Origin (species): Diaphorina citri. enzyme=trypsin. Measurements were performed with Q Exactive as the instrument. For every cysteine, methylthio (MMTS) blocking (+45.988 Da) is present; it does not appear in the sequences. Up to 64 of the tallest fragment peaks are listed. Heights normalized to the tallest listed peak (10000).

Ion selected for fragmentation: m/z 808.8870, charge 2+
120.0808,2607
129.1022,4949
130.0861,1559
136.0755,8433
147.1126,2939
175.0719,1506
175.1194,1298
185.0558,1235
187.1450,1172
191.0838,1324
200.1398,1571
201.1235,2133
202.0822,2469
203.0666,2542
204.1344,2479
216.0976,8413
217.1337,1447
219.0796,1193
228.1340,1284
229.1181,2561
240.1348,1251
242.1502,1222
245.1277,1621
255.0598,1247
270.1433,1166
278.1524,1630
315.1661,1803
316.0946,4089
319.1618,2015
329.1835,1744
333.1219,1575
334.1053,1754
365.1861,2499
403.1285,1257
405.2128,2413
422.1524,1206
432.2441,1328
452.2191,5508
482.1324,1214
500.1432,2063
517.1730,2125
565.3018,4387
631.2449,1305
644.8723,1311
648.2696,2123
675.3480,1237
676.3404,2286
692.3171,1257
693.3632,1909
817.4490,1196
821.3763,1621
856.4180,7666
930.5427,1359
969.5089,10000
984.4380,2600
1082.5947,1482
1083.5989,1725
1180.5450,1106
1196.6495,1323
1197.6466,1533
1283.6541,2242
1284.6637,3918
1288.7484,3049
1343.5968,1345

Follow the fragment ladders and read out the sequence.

With a charge of 2+, the precursor at m/z 808.8870 amounts to 1615.759 Da as a neutral molecule.

The y-ion series, read from the C-terminus, with a start of 19.018 (water plus a proton):
y1 147.1126: +128.0948 = K
y2 278.1524: +131.0398 = M
y3 365.1861: +87.0337 = S
y4 452.2191: +87.0330 = S
y5 565.3018: +113.0827 = L/I
y6 693.3632: +128.0614 = Q
y7 856.4180: +163.0548 = Y
y8 969.5089: +113.0909 = L/I
y9 1082.5947: +113.0858 = L/I
y10 1196.6495: +114.0548 = N
End of the y ladder to MH+: 420.12 = an unassigned stretch

From a start of one proton (1.007), the b ions read from the N-terminal end:
b2 203.0666: +202.0593 = a gap (could be A + M, or D + S, in either order)
b3 334.1053: +131.0387 = M
b ion 648.2696: +314.1643 = a gap (could be K + W, in either order)

The complement of y 1196.6495 lies 87.02 from b 334.1053: S

That gives (202.0593 Da)MSNLLYQLSSMK; these steps do not settle the rest. Leu and Ile weigh the same, so both are written L.

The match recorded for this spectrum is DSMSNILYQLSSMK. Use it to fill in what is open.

Gap 202.0593 -> DS (202.059)
Total: 1615.759 Da calculated, 1615.759 Da from the precursor.

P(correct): 99%
Assignments: 147.1126 is y1+, 278.1524 is y2+, 365.1861 is y3+, 452.2191 is y4+, 565.3018 is y5+, 693.3632 is y6+, 856.4180 is y7+, 969.5089 is y8+, 1082.5947 is y9+, 1196.6495 is y10+, 1283.6541 is y11+, 203.0666 is b2+, 334.1053 is b3+, 648.2696 is b6+, 129.1022 is y1-H2O+, 130.0861 is y1-NH3+, 675.3480 is y6-H2O+, 676.3404 is y6-NH3+, 185.0558 is b2-H2O+, 316.0946 is b3-H2O+, 403.1285 is b4-H2O+, 517.1730 is b5-H2O+, 631.2449 is b6-NH3+, 175.0719 is a2+, 191.0838 is SM-CO internal, 200.1398 is NI-CO internal, 201.1235 is LS internal, 202.0822 is SN internal, 219.0796 is SM internal, 228.1340 is NI internal, 242.1502 is QL internal, 315.1661 is SNI internal, 329.1835 is QLS internal, 333.1219 is MSN internal, 405.2128 is LYQ internal, 136.0755 is Y immonium, 1083.5989 is y9+ isotope, 1197.6466 is y10+ isotope